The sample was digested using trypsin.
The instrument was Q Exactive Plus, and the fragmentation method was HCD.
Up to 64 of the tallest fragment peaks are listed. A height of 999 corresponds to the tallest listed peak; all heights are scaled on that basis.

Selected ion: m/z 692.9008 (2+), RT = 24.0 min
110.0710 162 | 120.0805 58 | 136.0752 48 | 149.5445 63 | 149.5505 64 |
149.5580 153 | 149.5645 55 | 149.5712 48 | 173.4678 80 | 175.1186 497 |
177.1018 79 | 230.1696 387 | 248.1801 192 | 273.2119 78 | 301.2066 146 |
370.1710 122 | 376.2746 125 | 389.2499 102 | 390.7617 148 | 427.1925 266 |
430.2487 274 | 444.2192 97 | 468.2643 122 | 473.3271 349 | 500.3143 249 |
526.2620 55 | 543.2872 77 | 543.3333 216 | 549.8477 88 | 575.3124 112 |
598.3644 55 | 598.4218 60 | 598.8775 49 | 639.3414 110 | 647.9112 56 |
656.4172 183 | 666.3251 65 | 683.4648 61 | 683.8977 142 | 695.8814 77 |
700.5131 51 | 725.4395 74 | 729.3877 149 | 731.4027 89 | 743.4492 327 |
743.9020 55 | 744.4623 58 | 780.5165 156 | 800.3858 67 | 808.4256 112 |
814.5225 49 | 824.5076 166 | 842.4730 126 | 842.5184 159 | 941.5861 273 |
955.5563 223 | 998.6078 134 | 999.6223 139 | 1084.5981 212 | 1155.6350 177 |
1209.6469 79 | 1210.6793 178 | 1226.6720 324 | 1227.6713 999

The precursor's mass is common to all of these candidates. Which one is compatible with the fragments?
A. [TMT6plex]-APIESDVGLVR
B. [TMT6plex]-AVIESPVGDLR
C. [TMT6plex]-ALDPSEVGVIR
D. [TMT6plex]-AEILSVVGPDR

Select D ([TMT6plex]-AEILSVVGPDR).

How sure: 0.99
Labelled peaks:
y1 175.1186
y4 444.2192
y5 543.2872
y7 729.3877
y8 842.4730
y9 955.5563
y10 1084.5981
b1 301.2066
b2 430.2487
b3 543.3333
b4 656.4172
b5 743.4492
b6 842.5184
b7 941.5861
b8 998.6078
b10 1210.6793
y3-NH3 370.1710
y4-NH3 427.1925
y5-NH3 526.2620
b5-H2O 725.4395
b6-H2O 824.5076
a1 273.2119
a6 814.5225
p-H2O++ 683.8977
cleaved tag 230.1696